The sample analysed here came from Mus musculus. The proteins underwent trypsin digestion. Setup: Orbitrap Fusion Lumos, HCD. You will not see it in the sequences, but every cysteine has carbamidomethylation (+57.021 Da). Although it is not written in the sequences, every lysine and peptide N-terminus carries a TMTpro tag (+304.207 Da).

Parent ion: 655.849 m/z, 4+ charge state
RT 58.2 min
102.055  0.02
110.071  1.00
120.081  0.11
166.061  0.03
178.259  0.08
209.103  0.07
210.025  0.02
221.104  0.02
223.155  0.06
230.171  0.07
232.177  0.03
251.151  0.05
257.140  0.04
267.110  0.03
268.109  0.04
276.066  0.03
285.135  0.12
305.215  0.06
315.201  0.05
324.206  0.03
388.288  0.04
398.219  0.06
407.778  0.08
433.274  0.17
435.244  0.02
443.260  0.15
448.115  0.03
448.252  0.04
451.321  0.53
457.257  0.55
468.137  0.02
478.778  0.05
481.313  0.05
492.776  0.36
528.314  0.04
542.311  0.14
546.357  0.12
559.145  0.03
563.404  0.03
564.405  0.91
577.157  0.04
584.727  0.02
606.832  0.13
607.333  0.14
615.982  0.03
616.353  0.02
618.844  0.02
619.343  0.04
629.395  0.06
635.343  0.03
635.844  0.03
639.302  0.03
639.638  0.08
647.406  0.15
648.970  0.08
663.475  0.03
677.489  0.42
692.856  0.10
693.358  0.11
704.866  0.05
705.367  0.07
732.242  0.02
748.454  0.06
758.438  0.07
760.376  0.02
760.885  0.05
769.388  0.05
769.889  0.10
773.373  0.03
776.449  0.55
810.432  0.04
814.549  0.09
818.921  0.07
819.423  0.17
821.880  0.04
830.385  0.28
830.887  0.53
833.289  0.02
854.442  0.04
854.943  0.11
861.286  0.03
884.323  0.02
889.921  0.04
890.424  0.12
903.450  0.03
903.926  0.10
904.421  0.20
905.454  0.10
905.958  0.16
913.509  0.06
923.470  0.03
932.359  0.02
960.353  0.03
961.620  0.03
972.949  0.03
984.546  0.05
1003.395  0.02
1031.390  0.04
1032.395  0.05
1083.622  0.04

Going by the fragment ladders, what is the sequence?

Neutral mass 2619.367 Da (precursor m/z 655.849, 4+).

Take water plus a proton (19.018) as the start and read the y series from the C-terminus:
y1 451.321: +432.303 = K(+304.21)
y2 564.405: +113.084 = L/I
y3 677.489: +113.084 = L/I
y4 814.549: +137.060 = H
y5 961.620: +147.071 = F
Mass difference, last y ion to MH+: 1658.75 = a stretch of undetermined residues

b-ion ladder, read starting at the N-terminus, from a single proton (1.007):
b1 433.274: +432.267 = Q with the terminal +304.21
b2 546.357: +113.083 = L/I
b3 647.406: +101.049 = T
b4 776.449: +129.043 = E
b5 913.509: +137.060 = H
b6 984.546: +71.037 = A
b7 1083.622: +99.076 = V

From b 1083.622, y 961.620 and the neutral mass: 576.14 = a stretch of undetermined residues

These steps get as far as QLTEHAV[576.14 Da]FHLLK, leaving the gaps open. I and L are not distinguished.

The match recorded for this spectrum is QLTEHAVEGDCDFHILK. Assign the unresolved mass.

576.14 = EGDC(cam)D (calculated 576.149)
Its calculated mass is 2619.361 Da, and the precursor gives 2619.367.

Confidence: secure, 99%
Peak labels: {"451.321": "y1", "564.405": "y2", "677.489": "y3", "814.549": "y4", "407.778": "y4^2+", "961.620": "y5", "481.313": "y5^2+", "618.844": "y7^2+", "704.866": "y9^2+", "769.388": "y10^2+", "818.921": "y11^2+", "854.442": "y12^2+", "433.274": "b1", "546.357": "b2", "647.406": "b3", "776.449": "b4", "913.509": "b5", "457.257": "b5^2+", "984.546": "b6", "492.776": "b6^2+", "1083.622": "b7", "542.311": "b7^2+", "606.832": "b8^2+", "635.343": "b9^2+", "692.856": "b10^2+", "830.385": "b12^2+", "903.926": "b13^2+", "760.376": "y10-H2O^2+", "629.395": "b3-H2O", "758.438": "b4-H2O", "448.252": "b5-H2O^2+", "748.454": "a4", "209.103": "int HA", "223.155": "int HI-CO", "251.151": "int HI", "257.140": "int FH-CO", "267.110": "int EH", "276.066": "int DC", "285.135": "int FH", "398.219": "int FHI", "448.115": "int GDCD", "102.055": "Imm-E", "110.071": "Imm-H", "120.081": "Imm-F", "305.215": "cleaved tag", "607.333": "b8^2+ iso1", "635.844": "b9^2+ iso1", "693.358": "b10^2+ iso1", "705.367": "y9^2+ iso1", "830.887": "b12^2+ iso1", "904.421": "b13^2+ iso1"}